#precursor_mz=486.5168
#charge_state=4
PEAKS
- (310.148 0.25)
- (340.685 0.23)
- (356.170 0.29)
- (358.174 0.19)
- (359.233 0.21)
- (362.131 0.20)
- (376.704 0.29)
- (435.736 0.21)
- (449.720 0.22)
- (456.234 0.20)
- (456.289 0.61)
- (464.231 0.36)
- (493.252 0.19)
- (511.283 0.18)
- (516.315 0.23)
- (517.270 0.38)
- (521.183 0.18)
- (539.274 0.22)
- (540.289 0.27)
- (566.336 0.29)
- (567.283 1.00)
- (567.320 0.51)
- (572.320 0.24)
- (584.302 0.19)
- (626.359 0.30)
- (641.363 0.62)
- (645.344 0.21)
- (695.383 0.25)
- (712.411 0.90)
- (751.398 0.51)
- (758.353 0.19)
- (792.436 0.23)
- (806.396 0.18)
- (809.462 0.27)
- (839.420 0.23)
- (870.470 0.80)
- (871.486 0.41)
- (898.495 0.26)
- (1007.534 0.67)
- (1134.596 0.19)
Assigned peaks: y4 at 456.289, y6 at 641.363, y7 at 712.411, y8 at 809.462, b4 at 567.283, b5^2+ at 340.685, b6 at 751.398, b9 at 1134.596, y5-NH3 at 567.320, y7-NH3 at 695.383, y8-NH3 at 792.436, internal AFH at 356.170
First choice: RLC(+57.02)HIAFHVPAGQPLAR (fairly confident)
PTMs: carbamidomethylation on C3
Molecular formula: C87H139N29O20S
Error: -4.7 ppm
Intensity explained: 42%
Cleavages seen: 7 of 16
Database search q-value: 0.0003
Protein: 4-hydroxyphenylpyruvate dioxygenase-like protein (Hpdl, Q8K248)
Organism: Mus musculus
Stretches of unproven order: R1-H4, F7-V9, G12-Q13, P14-R17

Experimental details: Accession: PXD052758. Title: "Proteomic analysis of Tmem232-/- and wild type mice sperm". Sample origin: Mus musculus. Experimental condition: material: sperm from caudal epididymis; time: 8 weeks old; multiplexed genotypes: Tmem232 knockout and wild type. The protease used was trypsin. Instrument of acquisition: timsTOF Pro. Peaks come from MaxQuant's processed lists, in which most multiply charged fragments are given as 1+.